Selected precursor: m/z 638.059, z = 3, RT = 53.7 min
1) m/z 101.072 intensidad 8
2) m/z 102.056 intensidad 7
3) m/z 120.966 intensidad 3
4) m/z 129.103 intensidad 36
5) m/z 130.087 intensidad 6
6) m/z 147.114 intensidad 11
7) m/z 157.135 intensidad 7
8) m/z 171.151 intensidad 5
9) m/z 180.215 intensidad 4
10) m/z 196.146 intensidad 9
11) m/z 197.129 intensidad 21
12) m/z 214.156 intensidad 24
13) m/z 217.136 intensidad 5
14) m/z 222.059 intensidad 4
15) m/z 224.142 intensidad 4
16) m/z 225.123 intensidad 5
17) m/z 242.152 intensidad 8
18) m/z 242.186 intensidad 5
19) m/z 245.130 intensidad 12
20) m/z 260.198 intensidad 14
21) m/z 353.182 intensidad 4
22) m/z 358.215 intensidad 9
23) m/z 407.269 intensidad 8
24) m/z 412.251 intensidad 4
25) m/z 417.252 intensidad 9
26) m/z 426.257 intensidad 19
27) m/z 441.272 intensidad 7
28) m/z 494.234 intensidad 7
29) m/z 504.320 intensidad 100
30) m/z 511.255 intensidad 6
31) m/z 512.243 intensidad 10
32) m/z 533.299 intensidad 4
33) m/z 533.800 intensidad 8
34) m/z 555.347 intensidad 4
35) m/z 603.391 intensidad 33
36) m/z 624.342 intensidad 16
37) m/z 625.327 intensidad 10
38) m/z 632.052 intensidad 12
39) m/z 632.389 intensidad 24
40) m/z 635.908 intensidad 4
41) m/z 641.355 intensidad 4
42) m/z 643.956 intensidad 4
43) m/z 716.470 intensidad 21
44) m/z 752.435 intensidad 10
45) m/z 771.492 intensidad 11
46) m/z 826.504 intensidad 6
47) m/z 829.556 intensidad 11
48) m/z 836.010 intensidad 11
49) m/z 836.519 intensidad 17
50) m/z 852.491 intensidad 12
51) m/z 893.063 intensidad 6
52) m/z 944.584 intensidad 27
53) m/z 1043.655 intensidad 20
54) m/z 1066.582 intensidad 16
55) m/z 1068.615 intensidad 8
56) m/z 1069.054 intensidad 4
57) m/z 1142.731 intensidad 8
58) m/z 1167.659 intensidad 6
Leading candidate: QLETGLKVVDLLVPFLK (prob. 0.99)
Elemental formula: C91H154N20O24
Share of listed intensity explained: 84%
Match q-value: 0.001
Order not shown by the fragments: Q1-L2, T4-L6
Annotated peaks: y4 504.320; y1-H2O 129.103; y5 603.391; y8 944.584; precursor-NH3³⁺ 632.389; a2 214.156; VP internal 197.129; y6 716.470; y9 1043.655; b8-H2O²⁺ 426.257; b10-NH3 1066.582; b6-H2O 624.342; y2 260.198; precursor-H2O³⁺ 632.052; PF internal 245.130; b8-NH3 852.491; y14²⁺ 771.492; y15²⁺ 836.010; y1 147.114; y7 829.556; b7-H2O 752.435; b5-NH3 512.243; b6-NH3 625.327; PFL internal 358.215; a1 101.072; b10-NH3²⁺ 533.800; b2 242.152; y10 1142.731; y3 407.269; imm E 102.056; VDLL internal 441.272; b5-H2O 511.255; y1-NH3 130.087; b2-NH3 225.123; PF-CO internal 217.136; y2-H2O 242.186; y11²⁺ 635.908; b10-H2O²⁺ 533.299; b3-H2O 353.182; b2-H2O 224.142

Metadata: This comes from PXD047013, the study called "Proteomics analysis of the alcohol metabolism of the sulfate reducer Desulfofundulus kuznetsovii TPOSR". Derived from Desulfofundulus sp. TPOSR. Conditions of this sample: strain: TPOSR (DSM 110707); genome: GCF_011393055.1; material: cells; treatment: lactate (20 mM) as electron donor; time: mid-exponential phase. Cleavage enzyme: trypsin. MS2 spectra: HCD, acquired on Orbitrap Exploris 480.